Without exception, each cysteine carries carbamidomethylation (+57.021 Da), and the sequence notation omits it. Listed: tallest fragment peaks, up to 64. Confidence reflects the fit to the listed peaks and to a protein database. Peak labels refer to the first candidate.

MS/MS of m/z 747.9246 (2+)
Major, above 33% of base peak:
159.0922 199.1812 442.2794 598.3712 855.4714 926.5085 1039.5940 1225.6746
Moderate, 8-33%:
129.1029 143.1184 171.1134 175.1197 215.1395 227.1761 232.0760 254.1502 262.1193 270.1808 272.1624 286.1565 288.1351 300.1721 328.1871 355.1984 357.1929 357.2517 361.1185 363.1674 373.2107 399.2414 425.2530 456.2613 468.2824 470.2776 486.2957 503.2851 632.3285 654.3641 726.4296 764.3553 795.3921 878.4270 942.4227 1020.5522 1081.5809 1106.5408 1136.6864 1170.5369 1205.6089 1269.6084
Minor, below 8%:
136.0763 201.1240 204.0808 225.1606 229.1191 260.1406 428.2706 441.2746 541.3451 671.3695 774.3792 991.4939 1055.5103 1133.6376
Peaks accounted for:
175.1197: y1
442.2794: y4
541.3451: y5
598.3712: y6
726.4296: y7
855.4714: y8
926.5085: y9
1039.5940: y10
1225.6746: y11
171.1134: b2
270.1808: b3
456.2613: b4
425.2530: y4-NH3
654.3641: y12-NH3²⁺
143.1184: a2
428.2706: a4
254.1502: GVP internal
286.1565: VW internal
300.1721: WL internal
357.1929: AVW internal
399.2414: VWL internal
470.2776: AVWL internal
159.0922: W immonium
Assignment: VAVWLAEQGVPAVR (confidence 99%)
Mods: none
Elemental formula: C69H111N19O18
Precursor mass error: -0.5 ppm
Matched intensity: 54%
Bond coverage: 10 of 13
Protein match: Phosphotransferase enzyme family protein (SRIMR7_08490, A0ABY3YVW7)
Location: 68-81
Organism: Streptomyces rimosus
Order taken from the database: V1-A2, P11-V13

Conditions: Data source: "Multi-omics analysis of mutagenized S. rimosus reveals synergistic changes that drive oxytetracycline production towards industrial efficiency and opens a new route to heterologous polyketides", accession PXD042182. This sample is of Streptomyces rimosus subsp. rimosus origin. Experimental condition: material: cells. The proteins had been digested by trypsin. Mass spectrometer used: Q Exactive HF. The software merged each recognised isotope cluster into one peak at charge 1.